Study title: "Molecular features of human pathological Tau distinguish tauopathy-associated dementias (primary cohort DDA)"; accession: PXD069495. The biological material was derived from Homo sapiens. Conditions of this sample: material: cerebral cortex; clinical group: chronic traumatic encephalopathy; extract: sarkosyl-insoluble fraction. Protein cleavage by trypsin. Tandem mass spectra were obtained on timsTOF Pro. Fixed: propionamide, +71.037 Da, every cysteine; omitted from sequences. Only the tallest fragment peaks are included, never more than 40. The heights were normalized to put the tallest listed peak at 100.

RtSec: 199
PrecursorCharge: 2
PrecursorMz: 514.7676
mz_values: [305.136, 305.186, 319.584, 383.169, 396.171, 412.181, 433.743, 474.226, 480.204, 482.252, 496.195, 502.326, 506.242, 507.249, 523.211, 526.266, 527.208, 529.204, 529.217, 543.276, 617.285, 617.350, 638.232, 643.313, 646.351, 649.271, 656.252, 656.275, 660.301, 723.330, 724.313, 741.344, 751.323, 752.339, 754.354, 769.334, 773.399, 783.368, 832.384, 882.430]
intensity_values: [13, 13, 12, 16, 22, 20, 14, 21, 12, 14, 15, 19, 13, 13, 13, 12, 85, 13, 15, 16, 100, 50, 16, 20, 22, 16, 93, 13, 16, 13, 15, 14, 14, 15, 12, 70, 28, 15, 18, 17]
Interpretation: (pyro)-QDGKDEIIK, probability 99%
Modified residues: cyclisation to pyroglutamate on the N-terminus
Elemental formula: C44H73N11O17
Precursor mass error: +2.0 ppm
Explained intensity: 38%
Cleavages seen: 4 of 8
From protein: Cytoplasmic FMR1-interacting protein 2 (CYFIP2, Q96F07)
Location: 1213-1221
Peaks accounted for:
412.181 → b4
502.326 → y4
527.208 → b5
617.350 → y5
656.252 → b6
741.344 → a7
751.323 → b7-H2O
769.334 → b7